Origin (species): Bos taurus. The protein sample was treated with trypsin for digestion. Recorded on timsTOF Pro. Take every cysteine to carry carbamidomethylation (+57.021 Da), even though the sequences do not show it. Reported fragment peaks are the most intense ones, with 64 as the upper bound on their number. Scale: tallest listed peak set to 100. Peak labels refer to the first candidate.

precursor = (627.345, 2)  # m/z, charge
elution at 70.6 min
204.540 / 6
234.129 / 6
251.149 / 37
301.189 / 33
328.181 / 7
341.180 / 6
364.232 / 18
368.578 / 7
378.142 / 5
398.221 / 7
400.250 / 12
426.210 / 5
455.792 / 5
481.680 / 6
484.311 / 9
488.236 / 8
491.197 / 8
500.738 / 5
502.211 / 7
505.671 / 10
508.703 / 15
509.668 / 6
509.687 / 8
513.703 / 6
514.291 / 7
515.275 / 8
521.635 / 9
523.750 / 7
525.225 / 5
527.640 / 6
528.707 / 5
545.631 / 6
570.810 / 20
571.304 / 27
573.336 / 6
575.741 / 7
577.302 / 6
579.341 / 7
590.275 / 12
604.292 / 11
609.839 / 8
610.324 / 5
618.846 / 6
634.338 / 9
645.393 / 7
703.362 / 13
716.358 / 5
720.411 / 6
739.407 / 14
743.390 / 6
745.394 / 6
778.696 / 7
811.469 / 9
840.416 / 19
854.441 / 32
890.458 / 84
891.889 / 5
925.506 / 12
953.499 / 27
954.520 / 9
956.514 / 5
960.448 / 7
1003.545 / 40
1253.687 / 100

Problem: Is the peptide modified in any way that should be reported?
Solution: None.

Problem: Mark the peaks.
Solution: 301.189 = y(3)+ +PGK, 400.250 = y(4)+ +V, 515.275 = y(5)+ +D, 743.390 = y(7)+ +DI, 890.458 = y(8)+ +F, 1003.545 = y(9)+ +L, 570.810 = y(10)++ +H, 251.149 = b(2)+ +LH, 364.232 = b(3)+ +L, 739.407 = b(6)+ +FDI, 854.441 = b(7)+ +D, 953.499 = b(8)+ +V, 925.506 = a(8)+, 618.846 = prec-NH3++, 1253.687 = prec+

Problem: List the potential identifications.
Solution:
#1 LHLFDIDVPGK | very high, 99%

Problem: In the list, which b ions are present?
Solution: b2, b3, b6, b7 and b8.